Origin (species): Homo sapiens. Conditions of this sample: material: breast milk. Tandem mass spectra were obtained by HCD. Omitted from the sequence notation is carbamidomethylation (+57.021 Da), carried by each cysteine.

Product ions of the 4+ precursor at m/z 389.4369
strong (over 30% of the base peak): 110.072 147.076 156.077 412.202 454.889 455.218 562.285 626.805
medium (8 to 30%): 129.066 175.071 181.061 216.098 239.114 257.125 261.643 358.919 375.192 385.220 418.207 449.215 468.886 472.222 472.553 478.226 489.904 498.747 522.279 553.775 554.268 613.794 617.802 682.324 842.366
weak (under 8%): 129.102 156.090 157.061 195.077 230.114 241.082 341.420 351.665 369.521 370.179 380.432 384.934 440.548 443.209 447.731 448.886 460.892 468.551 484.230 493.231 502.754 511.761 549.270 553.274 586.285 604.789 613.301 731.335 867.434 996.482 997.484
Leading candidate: SSQETQRSEHKTH (secure, 99%)
Modifications: none; Formula: C61H99N23O25; Error: +0.2 ppm; Cleavages seen: 10 of 12; Protein's organism: Homo sapiens
Marked peaks: 110.072 imm H, 129.066 y2 2+, 147.076 a2, 156.077 y1, 157.061 b2-H2O, 175.071 b2, 216.098 int. SQ, 230.114 int. TQ, 239.114 y2-H2O, 257.125 y2, 261.643 y4 2+, 375.192 y9 3+, 384.934 p-H2O 4+, 385.220 y3, 418.207 y10 3+, 447.731 y7 2+, 460.892 y11 3+, 489.904 y12 3+, 502.754 y8-H2O 2+, 511.761 y8 2+, 522.279 y4, 553.274 y9-H2O 2+, 553.775 y9-NH3 2+, 562.285 y9 2+, 617.802 y10-H2O 2+, 626.805 y10 2+, 682.324 y11-NH3 2+